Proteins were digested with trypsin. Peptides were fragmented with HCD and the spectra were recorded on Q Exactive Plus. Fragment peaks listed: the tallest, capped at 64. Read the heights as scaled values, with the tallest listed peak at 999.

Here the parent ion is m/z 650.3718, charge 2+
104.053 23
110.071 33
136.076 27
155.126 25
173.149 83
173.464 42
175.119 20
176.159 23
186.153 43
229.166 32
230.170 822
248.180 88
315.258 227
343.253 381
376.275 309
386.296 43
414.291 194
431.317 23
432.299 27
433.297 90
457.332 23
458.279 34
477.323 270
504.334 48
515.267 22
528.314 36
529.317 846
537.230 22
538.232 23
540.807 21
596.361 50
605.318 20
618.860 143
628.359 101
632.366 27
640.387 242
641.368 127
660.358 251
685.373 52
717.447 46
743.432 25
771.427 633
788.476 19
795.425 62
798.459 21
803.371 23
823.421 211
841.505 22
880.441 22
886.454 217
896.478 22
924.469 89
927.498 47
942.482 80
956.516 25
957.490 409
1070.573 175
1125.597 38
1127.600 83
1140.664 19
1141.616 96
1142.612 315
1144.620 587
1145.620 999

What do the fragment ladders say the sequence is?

Neutral precursor mass: 1298.729 Da, from m/z 650.3718 at charge 2+.

From a start of water plus a proton (19.018), the y ions read from the C-terminal end:
y1 376.275: +357.257 = K(+229.16)
y2 477.323: +101.048 = T
y3 640.387: +163.064 = Y
y4 771.427: +131.040 = M
y5 886.454: +115.027 = D
y6 957.490: +71.036 = A
Last y ion to MH+: 342.25 = L/I with the terminal +229.16

b series, read from the N-terminus, starting from a proton (1.007):
b1 343.253: +342.246 = L/I with the terminal +229.16
b2 414.291: +71.038 = A
b3 529.317: +115.026 = D
b4 660.358: +131.041 = M
b5 823.421: +163.063 = Y
b6 924.469: +101.048 = T
Taking water and the last b ion from MH+ leaves 357.26 = K(+229.16)

Answer: the peptide is (tmt)-LADMYTK(tmt), with calculated mass 1298.731 Da. Telling L from I takes more than these masses.

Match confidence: 99%
Identified fragments:
529.317 b3
230.170 cleaved tag
771.427 y4
957.490 y6
343.253 b1
376.275 y1
477.323 y2
660.358 b4
640.387 y3
315.258 a1
886.454 y5
823.421 b5
414.291 b2
641.368 precursor-H2O++
924.469 b6
795.425 a5
386.296 a2
632.366 a4
136.076 immonium Y
104.053 immonium M
896.478 a6